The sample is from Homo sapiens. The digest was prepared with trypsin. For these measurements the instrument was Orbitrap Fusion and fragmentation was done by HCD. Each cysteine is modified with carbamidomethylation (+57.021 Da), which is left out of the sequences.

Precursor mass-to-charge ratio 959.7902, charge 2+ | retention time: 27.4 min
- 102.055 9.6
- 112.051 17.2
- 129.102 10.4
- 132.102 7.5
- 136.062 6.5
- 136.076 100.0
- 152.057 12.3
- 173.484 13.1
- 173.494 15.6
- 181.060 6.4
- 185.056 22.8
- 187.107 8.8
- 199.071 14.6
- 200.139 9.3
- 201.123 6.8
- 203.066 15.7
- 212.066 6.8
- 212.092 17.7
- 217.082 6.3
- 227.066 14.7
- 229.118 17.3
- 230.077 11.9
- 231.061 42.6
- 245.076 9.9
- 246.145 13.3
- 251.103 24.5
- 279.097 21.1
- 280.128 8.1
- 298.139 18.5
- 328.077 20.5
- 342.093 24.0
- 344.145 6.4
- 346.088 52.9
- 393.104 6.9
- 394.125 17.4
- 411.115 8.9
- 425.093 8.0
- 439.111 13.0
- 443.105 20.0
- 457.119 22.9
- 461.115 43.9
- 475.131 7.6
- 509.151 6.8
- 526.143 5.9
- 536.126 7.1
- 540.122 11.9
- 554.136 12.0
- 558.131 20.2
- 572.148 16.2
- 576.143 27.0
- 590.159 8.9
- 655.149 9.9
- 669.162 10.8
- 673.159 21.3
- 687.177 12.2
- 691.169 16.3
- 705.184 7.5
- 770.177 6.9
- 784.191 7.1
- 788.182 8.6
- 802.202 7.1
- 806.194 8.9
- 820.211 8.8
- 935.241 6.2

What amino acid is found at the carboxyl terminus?
L/I, that is, leucine or isoleucine.

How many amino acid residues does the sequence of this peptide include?
It contains 16 residues.

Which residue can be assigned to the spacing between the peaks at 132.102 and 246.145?
The residue mass of asparagine (N) is 114.043, which matches the gap of 114.043.

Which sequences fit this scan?
EDDDDDDDDDDDYDNL (high, 99%)

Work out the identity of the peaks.
- 102.055: a1
- 132.102: y1
- 136.076: immonium Y
- 217.082: a2
- 227.066: b2-H2O
- 229.118: y2-NH3
- 245.076: b2
- 246.145: y2
- 342.093: b3-H2O
- 344.145: y3-NH3
- 346.088: int. DDD
- 394.125: int. DDY
- 457.119: b4-H2O
- 461.115: int. DDDD
- 475.131: b4
- 509.151: int. DDDY
- 572.148: b5-H2O
- 590.159: b5
- 687.177: b6-H2O
- 705.184: b6
- 802.202: b7-H2O
- 820.211: b7
- 935.241: b8

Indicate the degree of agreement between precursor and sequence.
Computed m/z 959.7907, giving -0.5 ppm error.